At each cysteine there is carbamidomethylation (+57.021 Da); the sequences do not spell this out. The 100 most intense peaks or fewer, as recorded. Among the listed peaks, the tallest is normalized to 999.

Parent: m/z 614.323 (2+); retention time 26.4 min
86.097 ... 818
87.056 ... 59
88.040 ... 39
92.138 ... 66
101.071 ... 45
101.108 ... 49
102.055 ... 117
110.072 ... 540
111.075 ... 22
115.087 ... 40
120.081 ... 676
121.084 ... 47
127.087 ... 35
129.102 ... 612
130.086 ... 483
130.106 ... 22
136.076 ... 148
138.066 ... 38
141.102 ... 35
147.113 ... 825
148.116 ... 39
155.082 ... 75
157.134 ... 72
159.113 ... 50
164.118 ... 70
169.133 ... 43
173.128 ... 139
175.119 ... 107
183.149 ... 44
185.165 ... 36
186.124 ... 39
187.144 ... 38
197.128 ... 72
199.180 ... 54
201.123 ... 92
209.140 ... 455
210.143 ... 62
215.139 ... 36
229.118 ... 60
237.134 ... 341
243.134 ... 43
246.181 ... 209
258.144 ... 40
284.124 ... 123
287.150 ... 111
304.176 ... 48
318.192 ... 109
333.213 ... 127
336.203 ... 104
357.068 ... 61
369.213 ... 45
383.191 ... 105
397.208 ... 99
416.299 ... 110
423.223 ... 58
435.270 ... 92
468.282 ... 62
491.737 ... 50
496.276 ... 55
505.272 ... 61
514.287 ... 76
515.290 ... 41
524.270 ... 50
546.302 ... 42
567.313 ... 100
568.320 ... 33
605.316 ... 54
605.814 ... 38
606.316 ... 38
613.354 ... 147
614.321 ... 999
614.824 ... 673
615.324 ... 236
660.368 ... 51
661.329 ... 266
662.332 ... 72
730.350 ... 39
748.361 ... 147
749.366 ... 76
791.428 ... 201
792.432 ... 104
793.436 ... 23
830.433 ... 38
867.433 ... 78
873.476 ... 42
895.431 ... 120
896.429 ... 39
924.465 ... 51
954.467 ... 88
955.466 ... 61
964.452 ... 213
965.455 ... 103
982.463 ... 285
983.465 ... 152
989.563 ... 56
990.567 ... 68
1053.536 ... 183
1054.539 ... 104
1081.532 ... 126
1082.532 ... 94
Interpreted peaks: {"147.113": "y1", "246.181": "y2", "333.213": "y3", "567.313": "y5", "924.465": "y8", "304.176": "b2", "546.302": "b4", "661.329": "b5", "748.361": "b6", "895.431": "b7", "982.463": "b8", "491.737": "b8(2+)", "1081.532": "b9", "129.102": "y1-H2O", "130.086": "y1-NH3", "287.150": "b2-NH3", "730.350": "b6-H2O", "964.452": "b8-H2O", "867.433": "a7", "954.467": "a8", "1053.536": "a9", "605.316": "p-H2O(2+)", "614.321": "p(2+)", "215.139": "internal-IE-CO", "243.134": "internal-IE", "86.097": "Imm-L/I", "88.040": "Imm-D", "101.108": "Imm-K", "102.055": "Imm-E", "120.081": "Imm-F", "121.084": "Imm-F+i", "130.106": "y1-H2O+i", "148.116": "y1+i", "568.320": "y5+i", "605.814": "p-H2O(2+)+i", "606.316": "p-H2O(2+)+2i", "614.824": "p(2+)+i", "615.324": "p(2+)+2i", "662.332": "b5+i", "749.366": "b6+i", "896.429": "b7+i", "955.466": "a8+i", "965.455": "b8-H2O+i", "983.465": "b8+i", "1054.539": "a9+i", "1082.532": "b9+i"}
What it could be:
- FRIEDSFSVK: 0.99
Formula: C56H86N14O17
Calculated mass: 1226.6295 Da
Bonds covered: 7 of 9
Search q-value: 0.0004
Neutral mass: 1226.631 Da
Residues whose order the peaks leave open: F1-R2, I3-E4
Probable second peptide in the scan: HVVVPGITFEK (2+), giving b2 237.134, b3 336.203, y3 423.223, b4 435.270, y4 524.270, y7 791.428, y9 989.563

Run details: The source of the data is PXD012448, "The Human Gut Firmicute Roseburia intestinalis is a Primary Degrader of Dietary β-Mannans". Source organism: Roseburia intestinalis L1-82. Experimental condition: strain: L1-82; genome: PRJNA30005; medium: YCFA with 0.5% acetylated galactoglucomannan; time: mid-exponential phase. Proteins were cut into peptides with trypsin. These are HCD spectra acquired on Q Exactive.